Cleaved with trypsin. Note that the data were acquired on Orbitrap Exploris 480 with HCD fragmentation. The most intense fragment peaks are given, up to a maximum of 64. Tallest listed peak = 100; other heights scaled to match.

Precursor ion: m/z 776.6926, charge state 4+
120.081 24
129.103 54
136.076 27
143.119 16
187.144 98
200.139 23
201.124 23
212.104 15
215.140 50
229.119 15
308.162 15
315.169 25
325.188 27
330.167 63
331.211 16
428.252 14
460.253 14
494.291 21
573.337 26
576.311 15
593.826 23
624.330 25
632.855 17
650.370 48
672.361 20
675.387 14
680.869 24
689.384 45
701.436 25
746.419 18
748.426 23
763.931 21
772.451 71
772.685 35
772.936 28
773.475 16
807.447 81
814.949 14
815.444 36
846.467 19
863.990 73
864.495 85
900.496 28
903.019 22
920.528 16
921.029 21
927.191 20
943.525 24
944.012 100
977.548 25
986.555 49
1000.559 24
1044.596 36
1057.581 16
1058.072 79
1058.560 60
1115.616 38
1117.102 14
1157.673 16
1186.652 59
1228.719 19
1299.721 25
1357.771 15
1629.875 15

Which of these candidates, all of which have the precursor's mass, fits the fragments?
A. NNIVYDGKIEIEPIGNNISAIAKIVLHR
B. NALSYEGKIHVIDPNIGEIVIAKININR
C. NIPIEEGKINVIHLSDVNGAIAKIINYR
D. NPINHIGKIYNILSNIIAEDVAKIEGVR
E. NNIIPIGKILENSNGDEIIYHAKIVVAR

The answer is D, NPINHIGKIYNILSNIIAEDVAKIEGVR.

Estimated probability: 99%
Identified fragments: {"864.495": "y16²⁺+i", "807.447": "y15²⁺", "863.990": "y16²⁺", "1186.652": "y11", "986.555": "y9", "650.370": "y12²⁺", "689.384": "b6", "1115.616": "y10", "136.076": "imm. Y", "325.188": "b3", "573.337": "y5", "624.330": "b11-NH3²⁺", "315.169": "internal-LSN", "1299.721": "y12", "977.548": "y18²⁺", "701.436": "y6", "680.869": "b12-NH3²⁺", "200.139": "internal-AK", "593.826": "y11²⁺", "201.124": "internal-LS", "903.019": "b16²⁺", "763.931": "y14²⁺", "494.291": "b9²⁺", "921.029": "y17²⁺+i", "927.191": "y25³⁺", "846.467": "b15²⁺", "632.855": "b11²⁺", "331.211": "y3", "920.528": "y17²⁺", "212.104": "b2", "308.162": "b3-NH3", "428.252": "internal-NILS", "460.253": "y4", "1117.102": "b20²⁺"}
Further peaks fit a co-eluting peptide: TLDISAVSNAQAIADEVEKILK (3+), giving b2 215.140, b3 330.167, y9 1044.596, y10 1157.673, y11 1228.719